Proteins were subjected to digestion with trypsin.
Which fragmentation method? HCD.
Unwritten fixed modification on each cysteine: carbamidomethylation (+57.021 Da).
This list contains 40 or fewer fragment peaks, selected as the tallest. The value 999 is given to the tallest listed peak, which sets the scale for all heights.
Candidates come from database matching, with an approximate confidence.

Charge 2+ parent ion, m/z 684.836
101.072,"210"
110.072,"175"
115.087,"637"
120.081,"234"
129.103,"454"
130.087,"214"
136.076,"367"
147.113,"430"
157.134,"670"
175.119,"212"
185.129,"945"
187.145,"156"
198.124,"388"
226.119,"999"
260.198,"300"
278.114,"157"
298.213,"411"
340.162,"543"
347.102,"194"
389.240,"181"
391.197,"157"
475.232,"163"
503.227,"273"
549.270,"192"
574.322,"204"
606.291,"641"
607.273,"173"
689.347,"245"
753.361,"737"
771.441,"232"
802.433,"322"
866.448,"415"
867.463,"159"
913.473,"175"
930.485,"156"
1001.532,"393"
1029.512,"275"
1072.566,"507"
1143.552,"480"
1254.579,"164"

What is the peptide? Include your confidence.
{"PQNYLFGCELK": "99%"}

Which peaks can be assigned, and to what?
101.07 → Q immonium
120.08 → F immonium
129.10 → y1-H2O
130.09 → y1-NH3
136.08 → Y immonium
147.11 → y1
198.12 → a2
226.12 → b2
260.20 → y2
278.11 → int. NY
340.16 → b3
347.10 → int. GCE
389.24 → y3
391.20 → int. NYL
475.23 → a4
503.23 → b4
549.27 → y4
606.29 → y5
753.36 → y6
866.45 → y7
1029.51 → y8
1143.55 → y9
1254.58 → y10-NH3